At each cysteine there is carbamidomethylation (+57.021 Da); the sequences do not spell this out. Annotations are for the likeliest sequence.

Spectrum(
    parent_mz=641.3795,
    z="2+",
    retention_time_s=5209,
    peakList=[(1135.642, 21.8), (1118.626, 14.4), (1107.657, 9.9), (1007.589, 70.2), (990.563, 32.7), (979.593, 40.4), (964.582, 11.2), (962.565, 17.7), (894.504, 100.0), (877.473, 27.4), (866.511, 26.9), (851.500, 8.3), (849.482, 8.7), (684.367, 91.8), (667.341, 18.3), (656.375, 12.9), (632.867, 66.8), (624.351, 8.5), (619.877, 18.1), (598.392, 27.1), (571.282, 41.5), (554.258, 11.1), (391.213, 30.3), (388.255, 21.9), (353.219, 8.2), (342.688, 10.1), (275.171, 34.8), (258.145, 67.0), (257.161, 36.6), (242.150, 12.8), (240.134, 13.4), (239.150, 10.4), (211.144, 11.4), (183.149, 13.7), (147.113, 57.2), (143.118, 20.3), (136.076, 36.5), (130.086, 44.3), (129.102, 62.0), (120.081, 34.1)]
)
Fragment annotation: y1 +K at 147.113, y2 +Q at 275.171, y3 +L at 388.255, y5 +PL at 598.392, b4 at 571.282, b5 +I at 684.367, b5^2 at 342.688, b6^2 +P at 391.213, b7 +L at 894.504, b8 +L at 1007.589, b9 +Q at 1135.642, y1-H2O at 129.102, y1-NH3 at 130.086, y2-H2O at 257.161, y2-NH3 at 258.145, b4-NH3 at 554.258, b5-NH3 at 667.341, b7-NH3 at 877.473, b8-NH3 at 990.563, b9-NH3 at 1118.626, a5 at 656.375, a7 at 866.511, a8 at 979.593, a9 at 1107.657, precursor-NH3^2 at 632.867, internal IP-CO at 183.149, internal IP at 211.144, internal LQ at 242.150
Top candidate: (carb)-RLEEIPLLQK
How sure: 0.55
Lower-ranked matches: none found

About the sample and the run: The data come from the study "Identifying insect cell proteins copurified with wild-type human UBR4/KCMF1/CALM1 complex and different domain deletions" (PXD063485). The sample is from Trichoplusia ni. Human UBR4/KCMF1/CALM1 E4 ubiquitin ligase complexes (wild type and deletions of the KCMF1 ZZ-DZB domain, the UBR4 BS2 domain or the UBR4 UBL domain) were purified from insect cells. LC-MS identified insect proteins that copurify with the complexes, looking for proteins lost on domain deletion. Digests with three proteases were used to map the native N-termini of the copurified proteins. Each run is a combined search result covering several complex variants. Sample details: strain: High Five cells; material: purified recombinant human UBR4/KCMF1/CALM1 complex with copurified insect proteins; extract: HisTrap affinity and size-exclusion purification. Peptides were generated by digestion with trypsin. Acquisition details: instrument Orbitrap Exploris 480, fragmentation HCD.